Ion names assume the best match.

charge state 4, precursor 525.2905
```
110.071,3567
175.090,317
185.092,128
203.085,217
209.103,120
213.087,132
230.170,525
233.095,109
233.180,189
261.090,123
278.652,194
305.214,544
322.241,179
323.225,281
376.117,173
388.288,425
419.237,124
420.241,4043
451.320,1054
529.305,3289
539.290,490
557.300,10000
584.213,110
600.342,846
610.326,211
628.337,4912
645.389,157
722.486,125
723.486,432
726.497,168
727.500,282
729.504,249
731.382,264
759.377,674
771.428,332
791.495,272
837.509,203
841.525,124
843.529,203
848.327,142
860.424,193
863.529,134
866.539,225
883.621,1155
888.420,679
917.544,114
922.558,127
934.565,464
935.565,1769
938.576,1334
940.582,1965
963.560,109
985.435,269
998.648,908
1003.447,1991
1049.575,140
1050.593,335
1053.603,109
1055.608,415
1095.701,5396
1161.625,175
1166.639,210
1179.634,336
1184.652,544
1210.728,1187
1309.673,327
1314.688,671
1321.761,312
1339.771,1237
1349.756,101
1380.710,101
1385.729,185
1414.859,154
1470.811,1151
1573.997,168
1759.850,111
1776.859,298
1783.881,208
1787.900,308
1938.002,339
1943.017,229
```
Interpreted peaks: [(110.07, "H immonium"), (175.09, "AM-CO internal"), (185.09, "DP-CO internal"), (203.09, "AM internal"), (209.10, "HA internal"), (213.09, "DP internal"), (233.10, "ME-CO internal"), (261.09, "ME internal"), (305.21, "intact tag"), (376.12, "MED internal"), (420.24, "b1"), (451.32, "y1"), (529.31, "a2"), (539.29, "b2-H2O"), (557.30, "b2"), (600.34, "a3"), (610.33, "b3-H2O"), (628.34, "b3"), (645.39, "PDK(tmtpro) internal"), (731.38, "a4"), (759.38, "b4"), (771.43, "y8(2+)"), (860.42, "a5"), (883.62, "y2"), (888.42, "b5"), (985.44, "b6-H2O"), (998.65, "y3"), (1003.45, "b6"), (1049.58, "parent(2+)"), (1095.70, "y4"), (1210.73, "y5"), (1321.76, "y6-H2O"), (1339.77, "y6"), (1470.81, "y7")]
ID: (tmtpro)-DHAMEDPDK(tmtpro)K(tmtpro)
Conf.: 99%
Alternative assignments: none in contention
Modified residues: a TMTpro tag on the N-terminus, a TMTpro tag on K9 and a TMTpro tag on K10
Chemical formula: C72[13C]21H151N17[15N]6O28S
Precursor mass error: -0.8 ppm
Matched intensity: 75%
Bonds covered: 9 of 9
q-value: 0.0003
Organism: Rattus norvegicus
Precursor neutral mass: 2097.133 Da

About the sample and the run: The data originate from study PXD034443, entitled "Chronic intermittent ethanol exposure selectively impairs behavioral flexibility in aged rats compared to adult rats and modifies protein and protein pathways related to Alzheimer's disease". The sample was prepared from Rattus norvegicus. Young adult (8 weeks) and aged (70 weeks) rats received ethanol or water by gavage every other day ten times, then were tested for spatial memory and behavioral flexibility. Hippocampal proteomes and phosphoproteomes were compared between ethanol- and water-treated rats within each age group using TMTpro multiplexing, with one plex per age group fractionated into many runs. The enzyme used for digestion was trypsin. The instrument in this experiment was Q Exactive HF.